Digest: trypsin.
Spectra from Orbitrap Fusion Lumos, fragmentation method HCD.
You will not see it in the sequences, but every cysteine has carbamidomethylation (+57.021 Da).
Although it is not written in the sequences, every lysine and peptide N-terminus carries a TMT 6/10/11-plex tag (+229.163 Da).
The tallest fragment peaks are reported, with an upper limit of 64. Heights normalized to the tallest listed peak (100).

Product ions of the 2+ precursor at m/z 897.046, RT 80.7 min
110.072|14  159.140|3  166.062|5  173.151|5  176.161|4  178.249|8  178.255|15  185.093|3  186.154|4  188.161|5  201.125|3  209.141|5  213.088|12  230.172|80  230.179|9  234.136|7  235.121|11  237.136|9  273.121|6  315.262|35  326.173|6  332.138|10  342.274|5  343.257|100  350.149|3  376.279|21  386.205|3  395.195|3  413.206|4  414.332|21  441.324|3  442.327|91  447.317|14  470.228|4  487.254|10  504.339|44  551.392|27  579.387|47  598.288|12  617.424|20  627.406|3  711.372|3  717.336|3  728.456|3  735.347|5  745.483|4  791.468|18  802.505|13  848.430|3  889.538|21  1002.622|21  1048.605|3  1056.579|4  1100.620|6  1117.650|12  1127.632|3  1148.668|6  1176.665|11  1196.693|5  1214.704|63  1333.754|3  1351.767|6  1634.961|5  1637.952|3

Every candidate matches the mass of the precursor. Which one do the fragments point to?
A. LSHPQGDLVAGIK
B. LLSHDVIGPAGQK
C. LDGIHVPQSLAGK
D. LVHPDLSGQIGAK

Answer: D (LVHPDLSGQIGAK). A count of matched b and y ions gives 4 for A, 3 for B, 5 for C and 17 for D.

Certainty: 99%
Fragment annotation: y1+ = 376.279, y2+ = 447.317, y3+ = 504.339, y4+ = 617.424, y5+ = 745.483, y6+ = 802.505, y7+ = 889.538, y8+ = 1002.622, y9+ = 1117.650, y10+ = 1214.704, y11+ = 1351.767, b1+ = 343.257, b2+ = 442.327, b3+ = 579.387, b5+ = 791.468, b8+ = 1048.605, b9+ = 1176.665, y5-NH3+ = 728.456, y9-NH3+ = 1100.620, y10-H2O+ = 1196.693, y11-H2O+ = 1333.754, a1+ = 315.262, a2+ = 414.332, a3+ = 551.392, a9+ = 1148.668, int(PD-CO) = 185.093, int(LS) = 201.125, int(VH-CO) = 209.141, int(PD) = 213.088, int(HP) = 235.121, int(VH) = 237.136, int(SGQ) = 273.121, int(PDL) = 326.173, int(HPD) = 350.149, int(LSGQ) = 386.205, int(PDLS) = 413.206, int(PDLSG) = 470.228, int(PDLSGQ) = 598.288, H immonium = 110.072, tag ion = 230.172